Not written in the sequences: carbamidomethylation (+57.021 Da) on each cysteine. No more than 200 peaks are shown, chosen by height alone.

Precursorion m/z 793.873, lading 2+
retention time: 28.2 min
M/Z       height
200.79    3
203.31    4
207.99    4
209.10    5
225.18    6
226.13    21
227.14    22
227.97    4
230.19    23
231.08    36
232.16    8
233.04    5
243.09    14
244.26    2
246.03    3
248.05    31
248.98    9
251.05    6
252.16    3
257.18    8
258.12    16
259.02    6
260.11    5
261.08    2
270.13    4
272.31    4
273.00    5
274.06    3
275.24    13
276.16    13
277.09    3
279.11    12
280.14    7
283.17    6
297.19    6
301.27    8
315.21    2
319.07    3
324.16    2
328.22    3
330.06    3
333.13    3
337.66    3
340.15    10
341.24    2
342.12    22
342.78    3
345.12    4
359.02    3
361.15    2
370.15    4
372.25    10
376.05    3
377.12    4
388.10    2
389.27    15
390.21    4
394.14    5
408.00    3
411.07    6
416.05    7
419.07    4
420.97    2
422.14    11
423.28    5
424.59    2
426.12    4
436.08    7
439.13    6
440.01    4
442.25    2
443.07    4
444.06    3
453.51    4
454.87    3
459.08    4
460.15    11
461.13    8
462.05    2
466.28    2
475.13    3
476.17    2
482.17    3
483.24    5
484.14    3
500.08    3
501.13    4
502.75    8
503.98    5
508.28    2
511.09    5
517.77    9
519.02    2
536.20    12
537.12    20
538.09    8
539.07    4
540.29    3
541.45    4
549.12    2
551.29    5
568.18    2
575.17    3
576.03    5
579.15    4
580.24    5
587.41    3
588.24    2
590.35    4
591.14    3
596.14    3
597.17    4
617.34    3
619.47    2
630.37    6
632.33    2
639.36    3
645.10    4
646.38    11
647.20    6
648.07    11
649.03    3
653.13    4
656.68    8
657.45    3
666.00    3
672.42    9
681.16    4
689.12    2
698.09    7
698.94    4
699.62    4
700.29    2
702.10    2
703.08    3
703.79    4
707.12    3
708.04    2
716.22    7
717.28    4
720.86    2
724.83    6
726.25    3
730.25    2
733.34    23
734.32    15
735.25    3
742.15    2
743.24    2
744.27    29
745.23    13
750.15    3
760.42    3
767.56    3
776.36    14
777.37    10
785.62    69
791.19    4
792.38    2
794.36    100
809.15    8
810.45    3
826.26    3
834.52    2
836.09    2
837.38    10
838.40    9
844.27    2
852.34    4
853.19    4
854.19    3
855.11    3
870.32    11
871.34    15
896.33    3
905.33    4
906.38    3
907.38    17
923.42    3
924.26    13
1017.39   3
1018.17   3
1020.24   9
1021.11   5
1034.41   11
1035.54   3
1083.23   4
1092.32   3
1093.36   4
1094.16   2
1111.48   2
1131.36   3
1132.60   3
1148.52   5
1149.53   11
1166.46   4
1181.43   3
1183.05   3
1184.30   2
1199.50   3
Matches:
1. QFYDYHSWANKK, 99%
Elemental formula: C75H99N19O20
Calculated mass: 1585.7314 Da
Intensity explained: 18%
Backbone bonds with an ion: 7 of 11
Species: Bacillus subtilis
Residues the ladder does not order: Q1-Y3, D4-Y5
Explained peaks:
a2 248.05
y2-H2O 257.18
b2-H2O or y2-NH3 258.12
y2 275.24
y3-NH3 372.25
y3 389.27
y3 13C 390.21
b3-NH3 422.14
b3 439.13
y4 460.15
b4-H2O 536.20
b4-NH3 537.12
b4-NH3 13C 538.09
y5 646.38
y5 13C 647.20
b5-NH3 700.29
y6 733.34
b6-NH3 837.38
y7 870.32
b7-H2O 923.42
y9 1148.52

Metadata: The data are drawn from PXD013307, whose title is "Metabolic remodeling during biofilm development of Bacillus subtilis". Derived from Bacillus subtilis subsp. subtilis NCIB 3610 = ATCC 6051 = DSM 10. Recorded for this sample: strain: NCIB 3610; material: pellicle biofilm cells; time: 28 h. The protease used was trypsin. For these spectra the fragmentation method was HCD. The fragment scans are low resolution (about ±0.5 m/z).